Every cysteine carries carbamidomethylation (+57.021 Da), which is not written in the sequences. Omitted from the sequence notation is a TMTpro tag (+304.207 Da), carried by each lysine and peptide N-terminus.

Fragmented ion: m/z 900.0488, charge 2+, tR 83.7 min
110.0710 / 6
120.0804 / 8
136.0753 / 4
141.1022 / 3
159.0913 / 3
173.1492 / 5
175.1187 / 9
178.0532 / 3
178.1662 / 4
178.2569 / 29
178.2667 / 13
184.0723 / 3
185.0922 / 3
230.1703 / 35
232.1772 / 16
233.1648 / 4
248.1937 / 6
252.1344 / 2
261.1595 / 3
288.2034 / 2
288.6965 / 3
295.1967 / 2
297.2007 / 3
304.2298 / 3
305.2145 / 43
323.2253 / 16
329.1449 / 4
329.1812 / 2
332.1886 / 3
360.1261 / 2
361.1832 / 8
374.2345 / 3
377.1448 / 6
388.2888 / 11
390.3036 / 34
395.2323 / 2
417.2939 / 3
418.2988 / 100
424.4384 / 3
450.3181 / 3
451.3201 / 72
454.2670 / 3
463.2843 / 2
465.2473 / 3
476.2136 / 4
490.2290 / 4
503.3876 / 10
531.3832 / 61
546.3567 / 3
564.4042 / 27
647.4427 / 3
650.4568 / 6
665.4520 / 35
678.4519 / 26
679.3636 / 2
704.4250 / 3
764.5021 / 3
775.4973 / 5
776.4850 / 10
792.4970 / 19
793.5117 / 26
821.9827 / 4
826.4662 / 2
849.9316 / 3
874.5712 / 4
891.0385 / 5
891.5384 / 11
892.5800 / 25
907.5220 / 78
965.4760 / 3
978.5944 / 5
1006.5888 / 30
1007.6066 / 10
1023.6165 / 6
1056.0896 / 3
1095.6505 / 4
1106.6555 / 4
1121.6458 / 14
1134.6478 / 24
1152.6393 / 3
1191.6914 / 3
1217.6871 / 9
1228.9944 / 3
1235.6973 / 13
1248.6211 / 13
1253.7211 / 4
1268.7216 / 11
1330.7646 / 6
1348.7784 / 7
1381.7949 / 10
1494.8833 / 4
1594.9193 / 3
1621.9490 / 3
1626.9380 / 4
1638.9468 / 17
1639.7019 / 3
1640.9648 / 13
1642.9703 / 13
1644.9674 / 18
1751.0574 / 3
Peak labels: 451.3201 -> y1 +K; 564.4042 -> y2 +L; 665.4520 -> y3 +T; 793.5117 -> y4 +Q; 892.5800 -> y5 +V; 1007.6066 -> y6 +D; 1121.6458 -> y7 +N; 1268.7216 -> y8 +F; 1381.7949 -> y9 +L; 418.2988 -> b1 +L; 531.3832 -> b2 +L; 678.4519 -> b3 +F; 792.4970 -> b4 +N; 907.5220 -> b5 +D; 1006.5888 -> b6 +V; 1134.6478 -> b7 +Q; 1235.6973 -> b8 +T; 1348.7784 -> b9 +L; 647.4427 -> y3-18; 775.4973 -> y4-18; 776.4850 -> y4-17; 874.5712 -> y5-18; 1217.6871 -> b8-18; 1330.7646 -> b9-18; 390.3036 -> a1; 503.3876 -> a2; 650.4568 -> a3; 764.5021 -> a4; 978.5944 -> a6; 1106.6555 -> a7; 891.0385 -> prec-18^2; 891.5384 -> prec-17^2; 233.1648 -> int LF-28; 261.1595 -> int LF; 329.1449 -> int NDV; 329.1812 -> int VQT; 377.1448 -> int FND; 476.2136 -> int FNDV; 490.2290 -> int LFND; 120.0804 -> Imm-F; 305.2145 -> tag ion
Proposed peptides:
1) LLFNDVQTLK: almost certain, 99%
Modifications: only the fixed ones
Chemical formula: C71[13C]14H141N15[15N]4O22
Error: -1.1 ppm
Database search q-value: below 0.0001
Taxon: Mus musculus
Precursor neutral mass: 1798.083 Da
Order taken from the database: none

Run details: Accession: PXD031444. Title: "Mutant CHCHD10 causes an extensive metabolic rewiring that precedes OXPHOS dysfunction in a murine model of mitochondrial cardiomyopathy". Source organism: Mus musculus. The sample: material: heart. The protease used was trypsin. Acquisition details: instrument Orbitrap Fusion Lumos, fragmentation HCD.